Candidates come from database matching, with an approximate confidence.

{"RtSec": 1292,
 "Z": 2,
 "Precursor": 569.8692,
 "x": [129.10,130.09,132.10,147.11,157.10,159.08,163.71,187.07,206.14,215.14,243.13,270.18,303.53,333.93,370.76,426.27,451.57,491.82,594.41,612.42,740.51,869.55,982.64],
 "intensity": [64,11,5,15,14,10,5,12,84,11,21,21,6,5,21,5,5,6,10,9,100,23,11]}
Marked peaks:
m/z 147.11: y1
m/z 740.51: y6
m/z 370.76: y6++
m/z 869.55: y7
m/z 982.64: y8
m/z 491.82: y8++
m/z 157.10: b2
m/z 270.18: b3
m/z 130.09: y1-NH3
m/z 426.27: y7-H2O++
m/z 129.10: a2
m/z 215.14: int IE-CO
m/z 243.13: int IE
m/z 594.41: int PLRVK
Ranked matches:
* GVIEPLRVKK (confidence 90%)
Molecular formula: C52H95N15O13
Monoisotopic mass: 1137.7234 Da
Explained intensity: 70%
Bond coverage: 4 of 9
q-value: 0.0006
Precursor neutral mass: 1137.724 Da
Residues the ladder does not order: G1-V2, P5-K9

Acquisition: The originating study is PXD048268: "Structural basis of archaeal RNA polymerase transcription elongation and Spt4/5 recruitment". organism=Pyrococcus furiosus. Sample conditions: strain: HisOnly; material: His-tag affinity eluate from cell lysate; genotype: plasmid expressing 6xHis-tag only; treatment: pulldown bait: His-tag only (control); time: 12 hours growth; medium: half-strength SME with yeast extract, peptone, pyruvate; setting: 95 °C, anaerobic. The proteins had been digested by trypsin. The mass spectrometer used for acquisition was Q Exactive HF.